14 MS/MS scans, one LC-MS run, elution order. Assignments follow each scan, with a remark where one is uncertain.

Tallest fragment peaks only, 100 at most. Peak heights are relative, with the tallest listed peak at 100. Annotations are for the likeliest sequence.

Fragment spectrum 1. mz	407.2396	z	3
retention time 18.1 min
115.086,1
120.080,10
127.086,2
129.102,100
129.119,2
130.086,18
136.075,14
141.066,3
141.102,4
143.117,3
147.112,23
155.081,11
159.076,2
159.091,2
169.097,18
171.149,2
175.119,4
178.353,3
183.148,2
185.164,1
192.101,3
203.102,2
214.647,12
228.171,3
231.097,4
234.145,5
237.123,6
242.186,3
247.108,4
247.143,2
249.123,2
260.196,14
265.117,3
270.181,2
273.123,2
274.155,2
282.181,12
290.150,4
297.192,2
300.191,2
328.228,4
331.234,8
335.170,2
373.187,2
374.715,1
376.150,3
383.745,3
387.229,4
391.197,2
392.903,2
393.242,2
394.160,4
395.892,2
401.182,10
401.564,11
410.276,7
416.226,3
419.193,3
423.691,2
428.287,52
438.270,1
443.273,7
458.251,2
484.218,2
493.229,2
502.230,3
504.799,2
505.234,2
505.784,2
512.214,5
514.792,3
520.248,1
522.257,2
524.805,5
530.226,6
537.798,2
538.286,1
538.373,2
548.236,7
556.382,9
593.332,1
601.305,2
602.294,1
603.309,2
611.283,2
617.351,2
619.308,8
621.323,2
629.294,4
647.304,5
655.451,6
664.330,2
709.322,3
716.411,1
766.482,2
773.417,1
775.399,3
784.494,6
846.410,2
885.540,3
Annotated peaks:
ion	m/z
y1+	147.11
y2+	260.20
y3+	331.23
y4+	428.29
y4++	214.65
y5+	556.38
y6+	655.45
y6++	328.23
y7+	784.49
y8+	885.54
y8++	443.27
y9++	524.81
b2+	335.17
b5+	664.33
y1-H2O+	129.10
y1-NH3+	130.09
y2-H2O+	242.19
y4-H2O+	410.28
y5-NH3++	270.18
y7-H2O+	766.48
y7-H2O++	383.75
b3-NH3+	419.19
b4-NH3+	548.24
b5-NH3+	647.30
b6-NH3+	775.40
parent-NH3+++	401.56
internal-PAL	282.18
internal-KPA	297.19
internal-YTE-H2O	376.15
internal-YTE	394.16
internal-YTEV	493.23
immonium Y	136.08
Possible sequences:
1) [Carbamyl]-KYTEVKPALK (confidence 0.85)

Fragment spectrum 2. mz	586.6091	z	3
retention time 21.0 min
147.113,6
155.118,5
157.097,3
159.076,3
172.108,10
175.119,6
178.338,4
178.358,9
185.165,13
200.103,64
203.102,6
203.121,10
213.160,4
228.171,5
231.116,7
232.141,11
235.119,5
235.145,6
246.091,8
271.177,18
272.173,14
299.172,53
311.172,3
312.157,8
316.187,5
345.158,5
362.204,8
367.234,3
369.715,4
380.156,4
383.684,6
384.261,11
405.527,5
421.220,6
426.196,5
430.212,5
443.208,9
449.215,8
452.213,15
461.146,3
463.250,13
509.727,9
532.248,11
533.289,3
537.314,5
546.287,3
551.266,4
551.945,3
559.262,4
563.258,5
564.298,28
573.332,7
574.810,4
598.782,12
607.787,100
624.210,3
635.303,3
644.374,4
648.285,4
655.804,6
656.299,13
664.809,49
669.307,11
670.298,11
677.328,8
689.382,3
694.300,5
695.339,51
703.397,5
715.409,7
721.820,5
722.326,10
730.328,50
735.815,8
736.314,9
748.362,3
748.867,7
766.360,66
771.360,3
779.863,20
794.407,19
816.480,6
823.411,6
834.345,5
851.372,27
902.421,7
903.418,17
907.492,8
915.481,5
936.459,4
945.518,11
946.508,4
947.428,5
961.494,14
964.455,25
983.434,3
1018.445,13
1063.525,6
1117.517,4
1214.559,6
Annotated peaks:
ion	m/z
y1+	175.12
y2+	232.14
y6+	532.25
y7+	669.31
y8+	766.36
y8++	383.68
y9+	903.42
y9++	452.21
y10+	1018.45
y10++	509.73
y11+	1117.52
y11++	559.26
y12+	1214.56
y12++	607.79
y13++	664.81
y14++	730.33
y15++	779.86
b2+	200.10
b3+	299.17
b4+	430.21
y9-H2O++	443.21
y12-H2O++	598.78
y13-H2O++	655.80
y13-NH3++	656.30
y14-NH3++	721.82
a2+	172.11
a3+	271.18
internal-VM-CO	203.12
internal-VM	231.12
internal-HP	235.12
internal-MN	246.09
internal-NPV	311.17
internal-PVD	312.16
internal-VMN	345.16
internal-NPVD	426.20
internal-PVDH	449.22
Possible sequences:
1) [Carbamyl]-GVVMNPVDHPHGGGEGR (confidence 0.85)

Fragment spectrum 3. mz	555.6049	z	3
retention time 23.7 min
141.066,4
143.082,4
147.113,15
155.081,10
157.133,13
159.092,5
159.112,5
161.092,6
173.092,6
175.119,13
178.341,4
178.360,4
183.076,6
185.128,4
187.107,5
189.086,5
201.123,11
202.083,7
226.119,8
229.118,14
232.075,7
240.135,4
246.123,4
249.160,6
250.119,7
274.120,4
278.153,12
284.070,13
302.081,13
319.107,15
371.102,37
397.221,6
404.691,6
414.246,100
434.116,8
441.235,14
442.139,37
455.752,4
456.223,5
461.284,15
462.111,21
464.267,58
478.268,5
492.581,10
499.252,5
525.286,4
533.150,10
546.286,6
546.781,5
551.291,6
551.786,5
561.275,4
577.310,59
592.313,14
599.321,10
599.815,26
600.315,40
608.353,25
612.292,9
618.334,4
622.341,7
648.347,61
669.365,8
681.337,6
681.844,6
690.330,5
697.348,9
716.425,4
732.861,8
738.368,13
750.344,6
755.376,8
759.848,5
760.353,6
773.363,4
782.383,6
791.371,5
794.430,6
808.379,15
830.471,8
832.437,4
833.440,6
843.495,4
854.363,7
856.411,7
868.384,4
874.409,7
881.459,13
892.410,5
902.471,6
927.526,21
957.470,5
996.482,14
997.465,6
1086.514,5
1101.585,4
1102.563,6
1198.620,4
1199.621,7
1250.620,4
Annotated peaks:
ion	m/z
y1+	147.11
y2+	278.15
y4+	478.27
y5+	592.31
y6+	755.38
y8+	957.47
y9+	1086.51
y10++	612.29
y12++	697.35
y13++	732.86
b14++	759.85
b2-H2O+	183.08
b6-H2O+	561.28
b8-H2O+	791.37
b9-H2O+	892.41
a2+	173.09
b14++ isotope	760.35
Possible sequences:
1) EAAGIHETTYNSIMK (confidence 0.90)

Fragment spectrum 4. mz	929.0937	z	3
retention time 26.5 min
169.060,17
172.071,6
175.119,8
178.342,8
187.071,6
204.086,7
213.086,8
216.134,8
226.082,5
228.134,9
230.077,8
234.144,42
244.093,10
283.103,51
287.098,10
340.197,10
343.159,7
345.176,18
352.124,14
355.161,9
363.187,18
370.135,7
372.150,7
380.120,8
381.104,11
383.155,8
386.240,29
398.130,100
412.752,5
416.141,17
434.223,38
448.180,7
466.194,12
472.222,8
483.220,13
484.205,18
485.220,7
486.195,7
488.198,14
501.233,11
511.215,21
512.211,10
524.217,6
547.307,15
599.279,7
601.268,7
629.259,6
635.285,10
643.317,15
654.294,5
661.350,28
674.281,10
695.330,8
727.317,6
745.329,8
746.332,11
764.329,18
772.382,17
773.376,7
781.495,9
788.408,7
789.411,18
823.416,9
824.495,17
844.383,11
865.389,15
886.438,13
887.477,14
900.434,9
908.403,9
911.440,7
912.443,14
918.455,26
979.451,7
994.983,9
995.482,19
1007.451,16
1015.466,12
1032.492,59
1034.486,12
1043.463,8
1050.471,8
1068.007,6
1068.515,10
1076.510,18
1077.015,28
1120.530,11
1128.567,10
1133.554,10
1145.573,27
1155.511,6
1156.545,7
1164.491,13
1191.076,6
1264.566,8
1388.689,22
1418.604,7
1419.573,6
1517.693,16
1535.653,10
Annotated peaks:
ion	m/z
y2+	234.14
y3+	363.19
y4+	434.22
y5+	547.31
y6+	661.35
y7+	789.41
y8+	918.46
y9+	1032.49
y10+	1145.57
y13+	1388.69
y15++	823.42
b2+	187.07
b4+	416.14
y2-H2O+	216.13
y3-H2O+	345.18
y7-NH3+	772.38
y8-H2O+	900.43
y9-NH3+	1015.47
b2-H2O+	169.06
b3-H2O+	283.10
b4-H2O+	398.13
b5-H2O+	511.22
b6-H2O+	674.28
internal-GN	172.07
internal-NE-H2O	226.08
internal-IN	228.13
internal-ND	230.08
internal-NE	244.09
internal-GND	287.10
internal-NDL	343.16
internal-NEQ	372.15
internal-NEQN	486.20
Possible sequences:
1) EGNDLYME[Carbamidomethyl]MKESGVINEQNLAESK (confidence 0.45)
2) EGNDLYMEMKE[Carbamidomethyl]SGVINEQNLAESK (confidence 0.10)
3) EGNDLYMEM[Carbamidomethyl]KESGVINEQNLAESK (confidence 0.05)
4) EGNDLYM[Carbamidomethyl]EMKESGVINEQNLAESK (confidence 0.05)
The site of the modification is ambiguous.

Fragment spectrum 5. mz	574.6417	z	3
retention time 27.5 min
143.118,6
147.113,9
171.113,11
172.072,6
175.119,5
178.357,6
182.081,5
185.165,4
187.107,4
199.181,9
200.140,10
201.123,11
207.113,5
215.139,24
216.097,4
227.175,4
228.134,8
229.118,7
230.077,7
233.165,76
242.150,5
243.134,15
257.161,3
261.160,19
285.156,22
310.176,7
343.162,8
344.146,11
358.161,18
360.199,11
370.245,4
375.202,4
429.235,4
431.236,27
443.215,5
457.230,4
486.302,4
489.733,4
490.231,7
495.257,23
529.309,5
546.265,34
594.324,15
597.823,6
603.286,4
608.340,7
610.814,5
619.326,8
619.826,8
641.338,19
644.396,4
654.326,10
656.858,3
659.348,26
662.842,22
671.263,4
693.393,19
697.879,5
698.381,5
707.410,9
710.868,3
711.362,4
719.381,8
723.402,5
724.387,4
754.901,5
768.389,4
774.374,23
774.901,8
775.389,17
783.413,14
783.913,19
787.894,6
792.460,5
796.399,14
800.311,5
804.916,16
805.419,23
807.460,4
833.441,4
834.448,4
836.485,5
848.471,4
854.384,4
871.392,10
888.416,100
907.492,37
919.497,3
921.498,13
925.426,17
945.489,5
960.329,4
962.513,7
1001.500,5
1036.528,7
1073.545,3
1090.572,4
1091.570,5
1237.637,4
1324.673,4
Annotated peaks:
ion	m/z
y1+	147.11
y4+	529.31
y6+	848.47
y7+	962.51
y8+	1090.57
y9+	1237.64
y9++	619.33
y10+	1324.67
y10++	662.84
y11++	719.38
y13++	804.92
b2+	171.11
b3+	285.16
y7-NH3+	945.49
y8-NH3+	1073.55
y9-NH3++	610.81
y10-NH3++	654.33
y11-NH3++	710.87
y13-NH3++	796.40
a2+	143.12
a3+	257.16
y9++ isotope	619.83
y13++ isotope	805.42
y8+ isotope	1091.57
Possible sequences:
1) IGNLSFQNYRPNK[Carbamyl]K (confidence 0.80)

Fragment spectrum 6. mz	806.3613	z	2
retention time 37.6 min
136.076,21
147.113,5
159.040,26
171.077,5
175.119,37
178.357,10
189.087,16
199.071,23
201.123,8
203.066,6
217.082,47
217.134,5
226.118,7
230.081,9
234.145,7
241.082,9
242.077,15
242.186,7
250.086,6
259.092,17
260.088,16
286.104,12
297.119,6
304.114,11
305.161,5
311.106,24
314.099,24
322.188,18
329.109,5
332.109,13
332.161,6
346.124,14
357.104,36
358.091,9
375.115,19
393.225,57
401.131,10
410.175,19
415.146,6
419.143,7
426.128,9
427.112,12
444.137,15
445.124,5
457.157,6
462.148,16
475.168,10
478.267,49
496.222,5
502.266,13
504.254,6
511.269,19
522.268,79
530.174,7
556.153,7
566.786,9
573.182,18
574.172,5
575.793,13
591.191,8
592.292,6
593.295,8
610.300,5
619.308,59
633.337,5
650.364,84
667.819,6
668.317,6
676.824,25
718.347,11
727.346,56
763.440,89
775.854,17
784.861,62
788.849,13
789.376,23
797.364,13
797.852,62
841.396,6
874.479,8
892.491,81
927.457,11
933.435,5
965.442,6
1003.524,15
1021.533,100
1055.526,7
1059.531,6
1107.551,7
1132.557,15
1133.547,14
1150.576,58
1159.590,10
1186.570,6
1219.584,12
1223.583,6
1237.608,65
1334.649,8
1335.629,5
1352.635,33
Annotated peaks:
ion	m/z
y1+	175.12
y2+	322.19
y3+	393.23
y4+	522.27
y5+	650.36
y7+	892.49
y8+	1021.53
y8++	511.27
y9+	1150.58
y9++	575.79
y10+	1237.61
y10++	619.31
y11+	1352.64
y11++	676.82
y12++	727.35
b1+	159.04
b2+	260.09
b3+	375.12
b4+	462.15
b5+	591.19
y2-NH3+	305.16
y4-H2O+	504.25
y5-NH3+	633.34
y7-H2O+	874.48
y8-H2O+	1003.52
y8-H2O++	502.27
y9-H2O+	1132.56
y9-NH3+	1133.55
y9-H2O++	566.79
y10-H2O++	610.30
y11-H2O++	667.82
y12-H2O++	718.35
b2-H2O+	242.08
b3-H2O+	357.10
b4-H2O+	444.14
b5-H2O+	573.18
parent-H2O++	797.36
parent-NH3++	797.85
internal-TD-CO	189.09
internal-TD-H2O	199.07
internal-DS	203.07
internal-TD	217.08
internal-EE-H2O	241.08
internal-LK	242.19
internal-EE	259.09
internal-TDS-H2O	286.10
internal-TDS	304.11
internal-DSE-H2O	314.10
internal-DSE	332.11
internal-SEE	346.12
internal-SEEE	475.17
y11-H2O++ isotope	668.32
Possible sequences:
1) [Carbamyl]-DTDSEEELKEAFR (confidence 0.90)

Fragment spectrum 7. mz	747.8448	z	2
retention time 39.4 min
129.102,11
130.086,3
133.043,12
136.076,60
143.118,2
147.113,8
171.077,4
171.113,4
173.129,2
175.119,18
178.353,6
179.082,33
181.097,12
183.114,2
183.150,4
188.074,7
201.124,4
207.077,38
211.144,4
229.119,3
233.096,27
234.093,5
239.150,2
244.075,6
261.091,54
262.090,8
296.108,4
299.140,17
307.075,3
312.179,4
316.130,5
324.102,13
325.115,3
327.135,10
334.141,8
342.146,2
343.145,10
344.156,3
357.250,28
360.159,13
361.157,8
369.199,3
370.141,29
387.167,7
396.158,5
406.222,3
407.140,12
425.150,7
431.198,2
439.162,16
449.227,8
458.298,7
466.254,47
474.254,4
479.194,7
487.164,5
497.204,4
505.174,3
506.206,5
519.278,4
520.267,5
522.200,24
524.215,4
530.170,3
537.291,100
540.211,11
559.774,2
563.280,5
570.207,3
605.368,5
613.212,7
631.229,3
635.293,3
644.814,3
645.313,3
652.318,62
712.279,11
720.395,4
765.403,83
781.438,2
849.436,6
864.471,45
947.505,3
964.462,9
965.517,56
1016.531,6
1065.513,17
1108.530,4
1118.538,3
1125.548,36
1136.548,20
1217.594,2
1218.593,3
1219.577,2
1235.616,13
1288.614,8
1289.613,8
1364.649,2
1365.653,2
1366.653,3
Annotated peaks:
ion	m/z
y1+	175.12
y2+	312.18
y3+	369.20
y4+	466.25
y5+	537.29
y6+	652.32
y7+	765.40
y8+	864.47
y9+	965.52
y10+	1125.55
y10++	563.28
y11+	1288.61
y11++	644.81
b1+	207.08
b2+	370.14
b3+	530.17
y4-NH3+	449.23
y5-NH3+	520.27
y6-NH3+	635.29
y9-H2O+	947.51
y9-H2O++	474.25
y10-NH3+	1108.53
b4-H2O+	613.21
b5-H2O+	712.28
a1+	179.08
a2+	342.15
internal-TV-CO	173.13
internal-TV-H2O	183.11
internal-TV	201.12
internal-ID	229.12
internal-YC[Carbamidomethyl]-CO	296.11
internal-YC[Carbamidomethyl]	324.10
internal-C[Carbamidomethyl]TV-H2O	343.15
internal-C[Carbamidomethyl]TV	361.16
internal-YC[Carbamidomethyl]T-H2O	407.14
internal-YC[Carbamidomethyl]T	425.15
internal-YC[Carbamidomethyl]TV	524.22
immonium C(cam)	133.04
immonium Y	136.08
y11++ isotope	645.31
y11+ isotope	1289.61
Possible sequences:
1) [Carbamyl]-YYC[Carbamidomethyl]TVIDAPGHR (confidence 0.90)

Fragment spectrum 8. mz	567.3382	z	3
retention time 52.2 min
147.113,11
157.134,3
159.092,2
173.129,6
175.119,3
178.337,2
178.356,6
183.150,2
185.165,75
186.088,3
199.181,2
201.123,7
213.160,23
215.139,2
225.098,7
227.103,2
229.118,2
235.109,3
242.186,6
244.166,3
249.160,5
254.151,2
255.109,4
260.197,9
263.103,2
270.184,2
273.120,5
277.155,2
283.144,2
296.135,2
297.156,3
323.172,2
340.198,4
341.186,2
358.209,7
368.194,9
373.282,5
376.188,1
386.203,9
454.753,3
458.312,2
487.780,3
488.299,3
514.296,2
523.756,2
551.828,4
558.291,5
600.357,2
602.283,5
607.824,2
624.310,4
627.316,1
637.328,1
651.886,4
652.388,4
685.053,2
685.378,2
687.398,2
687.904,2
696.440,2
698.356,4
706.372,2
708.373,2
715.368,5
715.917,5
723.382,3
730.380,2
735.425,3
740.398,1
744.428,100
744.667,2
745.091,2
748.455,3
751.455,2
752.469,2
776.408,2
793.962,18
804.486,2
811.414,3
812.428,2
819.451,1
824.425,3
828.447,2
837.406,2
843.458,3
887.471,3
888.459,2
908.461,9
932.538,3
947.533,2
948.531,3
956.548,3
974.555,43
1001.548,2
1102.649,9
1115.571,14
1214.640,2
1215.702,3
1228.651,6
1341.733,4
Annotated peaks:
ion	m/z
y1+	147.11
y2+	260.20
y3+	373.28
y6+	748.46
y8+	974.56
y8++	487.78
y9+	1102.65
y9++	551.83
y11++	651.89
y12++	687.40
y13++	715.92
y14++	744.43
y15++	793.96
b2+	213.16
b3+	270.18
y8-H2O+	956.55
y14-H2O++	735.43
a2+	185.17
a3+	242.19
internal-SL-CO	173.13
internal-GGA	186.09
internal-SL	201.12
internal-PE	227.10
internal-ID	229.12
internal-GGAS	273.12
internal-FID	376.19
internal-PEFID	602.28
internal-PEFIDI	715.37
y11++ isotope	652.39
y12++ isotope	687.90
Possible sequences:
1) LVGGASLKPEFIDIIK (confidence 0.99)

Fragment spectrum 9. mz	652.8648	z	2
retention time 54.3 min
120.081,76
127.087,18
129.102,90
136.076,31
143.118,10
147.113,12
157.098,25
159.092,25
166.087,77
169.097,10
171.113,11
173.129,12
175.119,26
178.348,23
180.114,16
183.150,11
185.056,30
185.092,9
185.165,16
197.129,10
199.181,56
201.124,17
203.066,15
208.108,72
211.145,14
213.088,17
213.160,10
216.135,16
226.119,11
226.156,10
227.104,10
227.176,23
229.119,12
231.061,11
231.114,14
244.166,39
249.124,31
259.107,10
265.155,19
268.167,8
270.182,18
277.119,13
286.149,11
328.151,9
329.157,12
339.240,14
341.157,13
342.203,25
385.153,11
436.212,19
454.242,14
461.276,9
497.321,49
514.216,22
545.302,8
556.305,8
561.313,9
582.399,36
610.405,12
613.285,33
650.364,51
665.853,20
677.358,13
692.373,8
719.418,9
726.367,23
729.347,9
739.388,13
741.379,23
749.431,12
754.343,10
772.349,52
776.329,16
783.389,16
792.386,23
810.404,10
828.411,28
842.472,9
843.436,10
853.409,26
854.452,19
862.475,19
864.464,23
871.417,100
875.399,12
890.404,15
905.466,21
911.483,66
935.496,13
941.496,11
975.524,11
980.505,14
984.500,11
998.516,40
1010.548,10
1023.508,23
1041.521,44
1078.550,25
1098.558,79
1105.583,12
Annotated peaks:
ion	m/z
y4+	341.16
y5+	454.24
y7+	650.36
y8+	749.43
y9+	864.46
y11+	1078.55
b2+	227.18
b3+	342.20
b5+	556.31
a2+	199.18
Possible sequences:
1) LIDVDVPVIGGHA (confidence 0.90)

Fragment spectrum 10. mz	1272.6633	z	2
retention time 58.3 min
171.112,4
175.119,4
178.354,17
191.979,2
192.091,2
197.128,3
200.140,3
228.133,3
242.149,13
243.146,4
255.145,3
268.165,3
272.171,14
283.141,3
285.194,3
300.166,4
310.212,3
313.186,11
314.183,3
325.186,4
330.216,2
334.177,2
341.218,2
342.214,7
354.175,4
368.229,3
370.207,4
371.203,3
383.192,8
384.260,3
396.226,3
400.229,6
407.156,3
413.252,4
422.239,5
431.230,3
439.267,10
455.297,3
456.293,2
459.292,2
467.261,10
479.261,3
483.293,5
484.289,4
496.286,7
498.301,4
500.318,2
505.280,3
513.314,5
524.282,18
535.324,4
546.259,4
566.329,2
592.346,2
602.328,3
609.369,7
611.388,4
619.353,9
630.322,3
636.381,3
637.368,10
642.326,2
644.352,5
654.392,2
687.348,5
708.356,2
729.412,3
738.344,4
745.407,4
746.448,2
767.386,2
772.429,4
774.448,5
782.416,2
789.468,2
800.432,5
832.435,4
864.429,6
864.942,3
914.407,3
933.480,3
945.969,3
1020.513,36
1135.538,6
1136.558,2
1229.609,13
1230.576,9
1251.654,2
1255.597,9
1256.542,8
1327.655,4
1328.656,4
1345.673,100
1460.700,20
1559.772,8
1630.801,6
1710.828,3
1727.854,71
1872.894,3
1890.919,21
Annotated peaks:
ion	m/z
y1+	175.12
y2+	272.17
y3+	400.23
y4+	513.31
y5+	644.35
y6+	745.41
y7+	832.44
y8+	933.48
y9+	1020.51
y10+	1135.54
y12+	1345.67
y13+	1460.70
y14+	1559.77
y15+	1630.80
y16+	1727.85
y16++	864.43
y17+	1890.92
y17++	945.97
b2+	171.11
b3+	242.15
b4+	313.19
b5+	484.29
b7+	654.39
y2-NH3+	255.15
y4-NH3+	496.29
y12-H2O+	1327.66
y12-NH3+	1328.66
y16-NH3+	1710.83
y17-H2O+	1872.89
b5-NH3+	467.26
b6-NH3+	524.28
b7-H2O+	636.38
b7-NH3+	637.37
b8-NH3+	800.43
a4+	285.19
a5+	456.29
internal-AK[Carbamyl]	243.15
internal-PAV	268.17
internal-AK[Carbamyl]G	300.17
internal-AAK[Carbamyl]	314.18
internal-GIY	334.18
internal-K[Carbamyl]GI	342.21
internal-AAK[Carbamyl]G	371.20
internal-PAVD	383.19
internal-AK[Carbamyl]GI	413.25
internal-GIYP	431.23
Possible sequences:
1) GLAAK[Carbamyl]GIYPAVDPLDSTSTMLQPR (confidence 0.90)

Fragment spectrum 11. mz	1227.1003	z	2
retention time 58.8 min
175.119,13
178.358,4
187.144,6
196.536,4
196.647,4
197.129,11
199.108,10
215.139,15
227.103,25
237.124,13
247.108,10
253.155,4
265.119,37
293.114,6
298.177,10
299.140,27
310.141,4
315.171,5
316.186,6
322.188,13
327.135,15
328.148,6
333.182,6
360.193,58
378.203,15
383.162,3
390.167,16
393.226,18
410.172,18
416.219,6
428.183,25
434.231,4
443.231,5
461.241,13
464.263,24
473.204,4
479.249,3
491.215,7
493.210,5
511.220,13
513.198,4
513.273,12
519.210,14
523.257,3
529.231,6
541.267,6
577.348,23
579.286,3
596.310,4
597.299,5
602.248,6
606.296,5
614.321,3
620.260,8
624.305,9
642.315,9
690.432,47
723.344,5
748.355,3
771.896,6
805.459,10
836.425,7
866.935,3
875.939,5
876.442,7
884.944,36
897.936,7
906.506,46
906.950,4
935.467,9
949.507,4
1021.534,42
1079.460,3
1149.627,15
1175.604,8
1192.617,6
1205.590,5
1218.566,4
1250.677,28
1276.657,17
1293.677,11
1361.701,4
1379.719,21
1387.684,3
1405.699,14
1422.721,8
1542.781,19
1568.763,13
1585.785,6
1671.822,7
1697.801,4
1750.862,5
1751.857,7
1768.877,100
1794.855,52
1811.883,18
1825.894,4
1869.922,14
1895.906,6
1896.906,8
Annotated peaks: no ion series assigned
Possible sequences: none found

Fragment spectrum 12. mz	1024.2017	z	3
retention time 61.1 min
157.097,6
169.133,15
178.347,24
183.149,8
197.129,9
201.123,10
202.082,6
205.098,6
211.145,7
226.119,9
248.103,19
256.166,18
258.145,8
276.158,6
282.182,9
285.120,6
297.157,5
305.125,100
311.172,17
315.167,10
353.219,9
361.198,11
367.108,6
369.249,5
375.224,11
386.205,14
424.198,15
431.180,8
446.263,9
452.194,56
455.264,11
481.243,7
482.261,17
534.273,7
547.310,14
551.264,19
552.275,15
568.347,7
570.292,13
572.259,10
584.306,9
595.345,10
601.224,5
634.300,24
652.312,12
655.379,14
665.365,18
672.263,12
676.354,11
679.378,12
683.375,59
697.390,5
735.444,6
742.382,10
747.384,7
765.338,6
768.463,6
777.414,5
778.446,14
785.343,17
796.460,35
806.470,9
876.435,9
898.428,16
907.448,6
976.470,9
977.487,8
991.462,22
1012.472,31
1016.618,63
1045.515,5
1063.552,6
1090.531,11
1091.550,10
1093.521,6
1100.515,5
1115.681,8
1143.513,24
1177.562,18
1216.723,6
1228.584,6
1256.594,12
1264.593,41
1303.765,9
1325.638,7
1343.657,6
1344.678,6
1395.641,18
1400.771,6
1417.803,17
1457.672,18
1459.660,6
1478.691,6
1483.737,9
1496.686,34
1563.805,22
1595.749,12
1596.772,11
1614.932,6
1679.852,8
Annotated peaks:
ion	m/z
y6+	735.44
y9+	1016.62
y10+	1115.68
y11+	1216.72
y12+	1303.77
y13+	1417.80
b2+	367.11
b4+	601.22
b5+	672.26
b6+	785.34
b7+	898.43
b8+	1012.47
b9+	1143.51
b9++	572.26
b10+	1256.59
b12+	1457.67
y13-NH3+	1400.77
internal-IAA	256.17
internal-PIA	282.18
internal-ISN-H2O	297.16
internal-NPV	311.17
internal-ISN	315.17
internal-PIAA	353.22
internal-PIAAE	482.26
internal-PIAAEI	595.35
Possible sequences:
1) [Carbamyl]-YC[Carbamidomethyl]PHALINMISNPVNSTVPIAAEIFKK (confidence 0.60)

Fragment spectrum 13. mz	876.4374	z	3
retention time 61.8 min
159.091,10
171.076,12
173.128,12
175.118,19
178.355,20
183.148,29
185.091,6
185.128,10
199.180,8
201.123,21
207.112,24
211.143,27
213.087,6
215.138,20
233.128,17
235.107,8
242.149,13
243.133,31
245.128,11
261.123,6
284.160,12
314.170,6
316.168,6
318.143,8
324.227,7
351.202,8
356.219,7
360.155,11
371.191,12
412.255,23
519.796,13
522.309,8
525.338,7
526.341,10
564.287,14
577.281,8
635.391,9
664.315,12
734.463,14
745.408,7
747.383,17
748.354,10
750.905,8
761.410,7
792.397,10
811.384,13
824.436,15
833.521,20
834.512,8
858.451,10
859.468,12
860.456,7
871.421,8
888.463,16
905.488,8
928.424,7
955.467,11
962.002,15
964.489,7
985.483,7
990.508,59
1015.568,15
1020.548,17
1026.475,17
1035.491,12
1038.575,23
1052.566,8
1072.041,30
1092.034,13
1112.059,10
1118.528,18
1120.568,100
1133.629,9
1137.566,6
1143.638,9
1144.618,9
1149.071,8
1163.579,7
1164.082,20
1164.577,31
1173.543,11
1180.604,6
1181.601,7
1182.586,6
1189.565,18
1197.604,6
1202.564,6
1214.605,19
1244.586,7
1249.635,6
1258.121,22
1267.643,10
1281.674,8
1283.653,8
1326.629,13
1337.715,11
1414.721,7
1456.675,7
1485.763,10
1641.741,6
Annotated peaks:
ion	m/z
y1+	175.12
y4+	564.29
y6+	792.40
y7+	955.47
y8+	1118.53
y9+	1189.57
y10+	1326.63
y12+	1641.74
y14++	928.42
y16++	1035.49
y17++	1092.03
b2+	235.11
y16-H2O++	1026.48
b11-H2O+	1283.65
a2+	207.11
immonium W	159.09
Possible sequences:
1) SFPLLTIDVWEHAYYLDFQNR (confidence 0.99)

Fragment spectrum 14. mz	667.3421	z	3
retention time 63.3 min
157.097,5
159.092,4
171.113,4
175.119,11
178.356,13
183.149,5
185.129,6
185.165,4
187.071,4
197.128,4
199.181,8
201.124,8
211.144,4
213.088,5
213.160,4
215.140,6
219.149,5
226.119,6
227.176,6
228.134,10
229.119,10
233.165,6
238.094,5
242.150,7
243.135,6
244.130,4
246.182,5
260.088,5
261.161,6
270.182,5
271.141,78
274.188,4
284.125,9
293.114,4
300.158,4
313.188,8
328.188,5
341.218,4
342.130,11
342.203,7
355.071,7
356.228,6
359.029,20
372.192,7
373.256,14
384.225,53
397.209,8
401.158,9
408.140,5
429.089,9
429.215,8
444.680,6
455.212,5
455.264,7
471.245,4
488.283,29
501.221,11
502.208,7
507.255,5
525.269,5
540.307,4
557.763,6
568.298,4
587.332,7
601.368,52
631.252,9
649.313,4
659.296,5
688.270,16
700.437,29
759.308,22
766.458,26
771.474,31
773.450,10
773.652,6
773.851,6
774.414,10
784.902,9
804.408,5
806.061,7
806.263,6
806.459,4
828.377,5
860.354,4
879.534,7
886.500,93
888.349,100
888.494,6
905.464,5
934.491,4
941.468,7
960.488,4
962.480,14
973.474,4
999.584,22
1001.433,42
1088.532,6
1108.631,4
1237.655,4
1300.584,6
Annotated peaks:
ion	m/z
y1+	175.12
y2+	274.19
y3+	373.26
y4+	488.28
y5+	601.37
y6+	700.44
y7+	771.47
y8+	886.50
y9+	999.58
b2+	238.09
b3+	401.16
b4+	502.21
b5+	631.25
b6+	688.27
b7+	759.31
b8+	888.35
b8++	444.68
b9+	1001.43
b9++	501.22
b10++	557.76
b12+	1300.58
y3-NH3+	356.23
a8+	860.35
internal-AV	171.11
internal-VL-CO	185.17
internal-EG	187.07
internal-LI-CO	199.18
internal-ID-CO	201.12
internal-VL	213.16
internal-EL-CO	215.14
internal-LI	227.18
internal-ID	229.12
internal-EL	243.14
internal-IDA	300.16
internal-VLD	328.19
internal-LID	342.20
internal-ELID	471.25
Possible sequences:
1) [Carbamyl]-GHYTEGAELIDAVLDVVR (confidence 0.70)

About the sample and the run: The sample originates from Arabidopsis thaliana. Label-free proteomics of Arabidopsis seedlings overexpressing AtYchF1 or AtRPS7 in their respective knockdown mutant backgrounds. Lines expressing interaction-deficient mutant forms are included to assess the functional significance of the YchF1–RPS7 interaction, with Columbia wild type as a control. Protein cleavage by trypsin. For these measurements the instrument was Orbitrap Fusion Lumos and fragmentation was done by HCD.